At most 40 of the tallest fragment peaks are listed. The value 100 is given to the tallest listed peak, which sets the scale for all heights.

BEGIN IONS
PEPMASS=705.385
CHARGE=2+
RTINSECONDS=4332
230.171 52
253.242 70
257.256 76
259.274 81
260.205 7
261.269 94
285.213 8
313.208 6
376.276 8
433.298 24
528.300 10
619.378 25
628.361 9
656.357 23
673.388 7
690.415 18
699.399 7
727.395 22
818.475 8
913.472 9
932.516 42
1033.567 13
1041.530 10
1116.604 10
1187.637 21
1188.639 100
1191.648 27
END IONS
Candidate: (+229.16)-M(+15.99)TNQAWGK(+229.16)
Estimated probability: 0.99
Close rivals: none
Modifications: a TMT 6/10/11-plex tag on the N-terminus, oxidation on M1 and a TMT 6/10/11-plex tag on K8 | Theoretical neutral mass: 1408.7539 Da | Matched intensity: 33% | Backbone bonds with an ion: 7 of 7 | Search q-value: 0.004 | Source protein: Tubulin polymerization-promoting protein family member 3 (MGAL_10B070910, A0A8B6EIH5) | Position in protein: 31-38 | Species: Mytilus galloprovincialis | Observed mass: 1408.755 Da | Order taken from the database: none
What each peak is:
230.171	whole tag
376.276	y1
433.298	y2
528.300	b3-64
619.378	y3
656.357	b4-64
673.388	y4-17
690.415	y4
727.395	b5-64
818.475	y5
913.472	b6-64
932.516	y6
1033.567	y7

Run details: The sample was obtained from Mytilus galloprovincialis. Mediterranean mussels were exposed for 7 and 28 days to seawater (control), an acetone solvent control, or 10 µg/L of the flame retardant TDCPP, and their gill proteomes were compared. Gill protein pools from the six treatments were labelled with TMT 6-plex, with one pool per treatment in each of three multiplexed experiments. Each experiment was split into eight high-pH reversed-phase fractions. The sample: run type: fraction series; material: gills; mixed conditions: control, solvent control (acetone) and TDCPP 10 µg/L at 7 and 28 days; extract: high pH reversed-phase peptide fraction; fraction: fraction 7. Digestion protease: trypsin. Data acquired on LTQ Orbitrap Elite.